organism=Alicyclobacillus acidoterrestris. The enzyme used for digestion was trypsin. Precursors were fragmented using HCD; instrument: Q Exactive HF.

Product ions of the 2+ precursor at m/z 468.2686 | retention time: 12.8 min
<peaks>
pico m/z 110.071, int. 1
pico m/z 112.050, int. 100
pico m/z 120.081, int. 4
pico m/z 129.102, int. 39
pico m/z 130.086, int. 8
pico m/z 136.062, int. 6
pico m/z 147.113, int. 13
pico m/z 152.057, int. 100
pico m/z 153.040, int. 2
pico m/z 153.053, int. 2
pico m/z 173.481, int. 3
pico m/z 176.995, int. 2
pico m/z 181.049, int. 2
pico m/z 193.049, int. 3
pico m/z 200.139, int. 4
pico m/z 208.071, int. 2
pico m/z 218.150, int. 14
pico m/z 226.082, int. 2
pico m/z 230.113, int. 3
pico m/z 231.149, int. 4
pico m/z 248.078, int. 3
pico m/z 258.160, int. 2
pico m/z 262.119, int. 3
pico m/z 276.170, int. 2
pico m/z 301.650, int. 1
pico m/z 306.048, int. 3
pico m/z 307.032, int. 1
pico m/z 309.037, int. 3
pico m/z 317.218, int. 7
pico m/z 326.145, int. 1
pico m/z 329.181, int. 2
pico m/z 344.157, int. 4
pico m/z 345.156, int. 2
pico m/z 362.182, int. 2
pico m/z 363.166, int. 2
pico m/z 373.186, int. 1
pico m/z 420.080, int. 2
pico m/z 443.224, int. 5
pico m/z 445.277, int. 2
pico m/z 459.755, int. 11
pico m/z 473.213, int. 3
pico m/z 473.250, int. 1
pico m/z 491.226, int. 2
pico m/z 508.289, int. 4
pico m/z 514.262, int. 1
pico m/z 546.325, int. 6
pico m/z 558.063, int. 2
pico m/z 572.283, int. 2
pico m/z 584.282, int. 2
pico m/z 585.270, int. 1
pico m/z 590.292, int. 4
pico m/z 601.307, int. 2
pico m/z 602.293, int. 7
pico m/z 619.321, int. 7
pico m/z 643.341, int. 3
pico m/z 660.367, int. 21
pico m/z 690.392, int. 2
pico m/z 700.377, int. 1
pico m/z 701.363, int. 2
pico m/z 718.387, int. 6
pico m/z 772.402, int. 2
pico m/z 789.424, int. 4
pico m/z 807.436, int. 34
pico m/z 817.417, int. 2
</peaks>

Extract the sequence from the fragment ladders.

Precursor m/z = 468.2686, charge = 2+, neutral mass = 934.523 Da.

y ladder as read from the C-terminus, with water plus a proton (19.018) as the base:
y1 147.113: +128.095 = K
y2 218.150: +71.037 = A
y3 317.218: +99.068 = V
y4 445.277: +128.059 = Q
y5 546.325: +101.048 = T
y6 660.367: +114.042 = N
y7 807.436: +147.069 = F
Step from the last y ion to MH+: 128.09 = K

Beginning at a proton (1.007), read the b ions from the N-terminus:
b2 276.170: +275.163 = maybe F + K; order not shown
b ion 619.321: +343.151 = an open gap
b ion 718.387: +99.066 = V
b ion 789.424: +71.037 = A
Last b ion to whole peptide (MH+, less water): 128.10 = K

Match: KFNTQVAK, calculated mass 934.524 Da.

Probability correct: 99%
Marked peaks: y1+ 147.11, y2+ 218.15, y3+ 317.22, y4+ 445.28, y5+ 546.33, y6+ 660.37, y7+ 807.44, b2+ 276.17, b5+ 619.32, b6+ 718.39, b7+ 789.42, y1-H2O+ 129.10, y1-NH3+ 130.09, y2-H2O+ 200.14, y6-NH3+ 643.34, b2-H2O+ 258.16, b3-NH3+ 373.19, b4-H2O+ 473.25, b5-H2O+ 601.31, b5-NH3+ 602.29, b5-NH3++ 301.65, b6-H2O+ 700.38, b6-NH3+ 701.36, b7-NH3+ 772.40, a6+ 690.39, precursor-NH3++ 459.76, internal-NTQ-H2O 326.15, internal-TQV 329.18, internal-NTQ 344.16, internal-FNT-H2O 345.16, internal-FNT 363.17, internal-NTQV 443.22, internal-FNTQ 491.23, imm. F 120.08